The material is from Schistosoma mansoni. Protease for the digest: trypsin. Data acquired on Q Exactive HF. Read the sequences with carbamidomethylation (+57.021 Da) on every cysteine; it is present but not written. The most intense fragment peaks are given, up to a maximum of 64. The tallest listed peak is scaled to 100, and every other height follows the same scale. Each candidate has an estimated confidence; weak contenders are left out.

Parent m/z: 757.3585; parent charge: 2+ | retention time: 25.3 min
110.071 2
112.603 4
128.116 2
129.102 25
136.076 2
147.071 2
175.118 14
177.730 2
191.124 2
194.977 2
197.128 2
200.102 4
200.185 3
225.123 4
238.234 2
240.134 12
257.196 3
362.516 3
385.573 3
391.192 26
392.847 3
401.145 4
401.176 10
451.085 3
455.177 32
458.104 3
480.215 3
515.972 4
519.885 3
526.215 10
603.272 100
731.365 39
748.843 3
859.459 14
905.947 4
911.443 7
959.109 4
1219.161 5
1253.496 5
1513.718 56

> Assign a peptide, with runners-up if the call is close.
#1 (-17.03)-QLDDAEKKPDSER (99%)

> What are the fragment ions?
{"y(1)": 175.12, "a(2)": 197.13, "b(2)": 225.12, "internal KK": 257.20, "y(3)": 391.19, "b(4)": 455.18, "b(5)": 526.22, "y(5)": 603.27, "y(6)": 731.37, "precursor-NH3++": 748.84, "y(7)": 859.46, "b(8)": 911.44}